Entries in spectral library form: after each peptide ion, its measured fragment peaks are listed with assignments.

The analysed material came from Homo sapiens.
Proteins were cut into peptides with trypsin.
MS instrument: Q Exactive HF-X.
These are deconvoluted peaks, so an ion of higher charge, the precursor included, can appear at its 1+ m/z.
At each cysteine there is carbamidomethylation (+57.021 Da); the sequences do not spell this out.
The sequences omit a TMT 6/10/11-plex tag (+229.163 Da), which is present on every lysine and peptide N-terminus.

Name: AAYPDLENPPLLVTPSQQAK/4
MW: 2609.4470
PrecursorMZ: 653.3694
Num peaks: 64
101.071 16 immonium Q
102.055 12 immonium E
110.071 8
120.081 8
136.076 9 immonium Y
155.082 6
157.098 6 PS-CO internal
167.082 10 PS-H2O internal
183.150 12 PL-CO internal
184.108 7
185.092 12 PS internal
195.113 5 PP internal
202.119 5
211.145 19 PL internal
213.087 11 PD internal
215.208 5
216.098 5 SQ internal
226.083 6
230.171 47 cleaved tag
240.098 7
243.135 5 LE internal
248.181 5
280.203 6
295.141 9 PSQ-H2O internal
301.208 12 b1
308.198 28 PPL internal
313.151 9 PSQ internal
324.229 15 PLL internal
344.250 5 a2
372.245 36 b2
376.276 72 y1
393.289 10
421.283 29 PPLL internal
447.314 84 y2
492.355 7
507.314 12 a3
520.350 14 PPLLV internal
535.309 79 b3
557.362 10 y3-H2O
558.346 14 y3-NH3
575.372 44 y3
603.388 7
604.390 8
621.399 14 PPLLVT internal
636.103 8
685.422 13 y4-H2O
686.405 11 y4-NH3
703.431 7 y4
747.389 100 b5
790.464 11 y5
860.474 23 b6
887.517 36 y6
989.514 35 b7
1075.563 5 a8
1086.536 8 b8-NH3
1087.632 5 y8
1103.560 42 b8
1155.590 6
1183.585 9 b9-NH3
1251.672 8
1305.849 6
1471.287 6
1508.916 5
2611.416 5
How sure: firm